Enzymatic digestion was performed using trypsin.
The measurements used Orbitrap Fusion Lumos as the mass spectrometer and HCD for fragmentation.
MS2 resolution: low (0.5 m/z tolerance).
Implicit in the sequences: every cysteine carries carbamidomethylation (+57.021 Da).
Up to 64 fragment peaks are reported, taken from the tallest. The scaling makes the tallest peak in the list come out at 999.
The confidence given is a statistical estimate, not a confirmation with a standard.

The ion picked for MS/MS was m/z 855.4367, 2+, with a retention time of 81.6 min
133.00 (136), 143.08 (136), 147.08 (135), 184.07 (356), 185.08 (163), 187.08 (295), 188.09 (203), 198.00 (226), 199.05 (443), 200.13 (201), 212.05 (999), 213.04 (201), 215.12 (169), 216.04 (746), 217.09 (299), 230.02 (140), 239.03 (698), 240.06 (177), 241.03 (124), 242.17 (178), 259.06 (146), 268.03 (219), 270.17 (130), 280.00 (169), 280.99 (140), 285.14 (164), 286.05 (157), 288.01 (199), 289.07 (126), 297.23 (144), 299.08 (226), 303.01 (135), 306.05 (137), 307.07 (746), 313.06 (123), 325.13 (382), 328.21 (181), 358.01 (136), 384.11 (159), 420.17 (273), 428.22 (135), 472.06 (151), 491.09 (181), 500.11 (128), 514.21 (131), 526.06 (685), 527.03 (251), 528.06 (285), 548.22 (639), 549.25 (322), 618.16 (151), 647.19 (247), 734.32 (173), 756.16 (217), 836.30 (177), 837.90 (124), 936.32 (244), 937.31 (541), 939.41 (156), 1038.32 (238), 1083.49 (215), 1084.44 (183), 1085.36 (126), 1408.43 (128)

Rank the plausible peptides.
1) NTSPNIFTTSVGALCK [confident, 99%]

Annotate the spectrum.
- 147.08: y1 +K
- 307.07: y2 +C
- 420.17: y3 +L
- 491.09: y4 +A
- 548.22: y5 +G
- 647.19: y6 +V
- 734.32: y7 +S
- 936.32: y9 +TT
- 1083.49: y10 +F
- 216.04: b2 +NT
- 303.01: b3 +S
- 514.21: b5 +PN
- 198.00: b2-H2O
- 199.05: b2-NH3
- 285.14: b3-H2O
- 1084.44: y10 13C

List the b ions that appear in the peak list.
b2, b3 and b5.

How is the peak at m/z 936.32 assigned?
That's y9 at m/z 936.32, in other words the last 9 residues (TTSVGALCK), charge 1+.

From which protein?
Putative baseplate component (ORF73, F1D195, Vibrio phage), residues 209 to 224.

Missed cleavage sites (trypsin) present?
None were missed.